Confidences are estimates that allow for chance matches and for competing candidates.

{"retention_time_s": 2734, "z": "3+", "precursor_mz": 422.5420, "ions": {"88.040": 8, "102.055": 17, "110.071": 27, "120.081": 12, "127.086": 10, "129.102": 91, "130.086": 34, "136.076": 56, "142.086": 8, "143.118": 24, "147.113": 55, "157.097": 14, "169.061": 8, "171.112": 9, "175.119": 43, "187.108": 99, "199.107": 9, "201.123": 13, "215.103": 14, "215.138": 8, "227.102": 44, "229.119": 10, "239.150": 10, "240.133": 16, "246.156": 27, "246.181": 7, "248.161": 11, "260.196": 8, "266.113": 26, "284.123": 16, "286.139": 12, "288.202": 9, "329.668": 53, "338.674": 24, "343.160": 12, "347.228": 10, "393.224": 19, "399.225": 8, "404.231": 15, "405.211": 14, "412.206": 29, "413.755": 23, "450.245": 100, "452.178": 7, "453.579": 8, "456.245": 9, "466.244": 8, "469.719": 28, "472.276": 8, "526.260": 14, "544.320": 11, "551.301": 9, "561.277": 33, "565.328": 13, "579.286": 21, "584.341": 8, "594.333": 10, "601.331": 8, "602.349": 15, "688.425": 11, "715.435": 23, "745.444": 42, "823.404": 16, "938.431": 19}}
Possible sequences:
1) DVIDGGDQYRK, probability 0.99
Modifications: none; Elemental formula: C53H84N16O20; Theoretical neutral mass: 1264.6048 Da; Precursor error: -0.5 ppm; Intensity explained: 36%; Bonds covered: 5 of 10; Source protein: Mitochondrial ribonuclease P catalytic subunit (PRORP, O15091); Protein positions: 375-385; Protein's organism: Homo sapiens; Measured neutral mass: 1264.604 Da; Stretches of unproven order: D1-V2, G5-D7, Q8-R10
Fragment ions: y1 at 147.113; y4 at 594.333; y7 at 823.404; y7^2+ at 412.206; y8 at 938.431; y8^2+ at 469.719; y9^2+ at 526.260; b2 at 215.103; y1-H2O at 129.102; y1-NH3 at 130.086; a1 at 88.040; a2 at 187.108; int IDG at 286.139; int IDGG at 343.160; imm. Y at 136.076

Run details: The study's record names Homo sapiens and Mus musculus. The digesting enzyme was trypsin. Run on Q Exactive.